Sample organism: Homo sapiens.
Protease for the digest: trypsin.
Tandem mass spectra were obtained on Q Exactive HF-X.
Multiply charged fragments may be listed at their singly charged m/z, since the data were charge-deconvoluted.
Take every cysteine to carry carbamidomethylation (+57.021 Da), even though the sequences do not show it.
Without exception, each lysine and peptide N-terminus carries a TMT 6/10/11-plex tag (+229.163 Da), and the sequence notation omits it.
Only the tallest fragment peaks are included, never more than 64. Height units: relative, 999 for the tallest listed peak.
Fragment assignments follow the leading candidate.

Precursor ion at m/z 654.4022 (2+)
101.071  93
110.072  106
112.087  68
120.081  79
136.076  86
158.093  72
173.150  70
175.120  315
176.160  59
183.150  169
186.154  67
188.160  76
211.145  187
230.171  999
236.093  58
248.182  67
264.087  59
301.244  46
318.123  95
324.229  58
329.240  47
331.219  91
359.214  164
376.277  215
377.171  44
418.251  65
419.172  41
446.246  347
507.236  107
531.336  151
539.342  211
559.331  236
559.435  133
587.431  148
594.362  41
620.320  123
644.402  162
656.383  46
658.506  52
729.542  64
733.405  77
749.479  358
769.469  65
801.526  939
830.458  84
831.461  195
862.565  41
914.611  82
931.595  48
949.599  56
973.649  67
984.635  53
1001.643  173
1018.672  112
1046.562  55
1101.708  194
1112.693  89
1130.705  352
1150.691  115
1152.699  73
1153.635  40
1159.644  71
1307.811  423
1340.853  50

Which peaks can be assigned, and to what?
230.171 is whole tag | 1307.811 is p | 749.479 is y4 | 446.246 is b2 | 559.331 is b3 | 376.277 is y1 | 539.342 is y2 | 359.214 is b1 | 531.336 is a3 | 331.219 is a1 | 136.076 is Imm-Y | 418.251 is a2 | 769.469 is b5 | 324.229 is internal LPI | 949.599 is y6 | 656.383 is b4 | 862.565 is y5

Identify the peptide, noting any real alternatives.
ESLPIYK
Confidence in the match: 0.99
Other candidates: nothing close